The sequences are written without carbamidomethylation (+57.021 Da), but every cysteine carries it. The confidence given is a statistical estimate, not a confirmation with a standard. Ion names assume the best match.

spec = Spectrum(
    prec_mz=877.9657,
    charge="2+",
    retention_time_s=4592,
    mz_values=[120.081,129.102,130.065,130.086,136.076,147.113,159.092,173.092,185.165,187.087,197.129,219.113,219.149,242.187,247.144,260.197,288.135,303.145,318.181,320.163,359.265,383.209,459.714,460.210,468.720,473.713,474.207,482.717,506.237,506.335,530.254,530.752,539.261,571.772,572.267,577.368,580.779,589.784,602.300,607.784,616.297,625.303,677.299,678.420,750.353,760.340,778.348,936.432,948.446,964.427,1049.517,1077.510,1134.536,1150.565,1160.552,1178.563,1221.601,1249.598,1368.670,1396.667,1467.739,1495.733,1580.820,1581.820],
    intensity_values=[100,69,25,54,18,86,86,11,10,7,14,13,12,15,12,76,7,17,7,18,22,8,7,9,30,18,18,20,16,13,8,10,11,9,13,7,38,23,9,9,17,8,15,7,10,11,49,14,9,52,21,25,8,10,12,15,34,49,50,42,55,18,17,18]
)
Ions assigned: 147.113 (y1 +K); 260.197 (y2 +L); 359.265 (y3 +V); 506.335 (y4 +F); 577.368 (y5 +A); 678.420 (y6 +T); 506.237 (b4); 677.299 (b6 +GN); 778.348 (b7 +T); 964.427 (b8 +W); 482.717 (b8++); 1077.510 (b9 +L); 539.261 (b9++); 1178.563 (b10 +T); 589.784 (b10++); 1249.598 (b11 +A); 625.303 (b11++); 1396.667 (b12 +F); 1495.733 (b13 +V); 129.102 (y1-H2O); 130.086 (y1-NH3); 242.187 (y2-H2O); 303.145 (b2-NH3); 760.340 (b7-H2O); 473.713 (b8-H2O++); 474.207 (b8-NH3++); 530.254 (b9-H2O++); 530.752 (b9-NH3++); 1160.552 (b10-H2O); 580.779 (b10-H2O++); 616.297 (b11-H2O++); 750.353 (a7); 936.432 (a8); 1049.517 (a9); 1150.565 (a10); 1221.601 (a11); 1368.670 (a12); 1467.739 (a13); 173.092 (internal TA); 219.113 (internal AF); 219.149 (internal FV-CO); 247.144 (internal FV); 288.135 (internal TW); 318.181 (internal AFV); 320.163 (internal TAF); 120.081 (F immonium); 136.076 (Y immonium); 159.092 (W immonium)
Candidates, best first:
1. YRGEGNTWLTAFVLK - 99%
Formula: C82H123N21O22 | Calculated mass: 1753.9152 Da | Error: +1.0 ppm | Share of listed intensity explained: 87% | Bonds covered: 10 of 14 | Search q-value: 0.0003 | Stretches of unproven order: Y1-E4, G5-N6

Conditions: The digesting enzyme was trypsin. The measurements used Q Exactive as the mass spectrometer and HCD for fragmentation.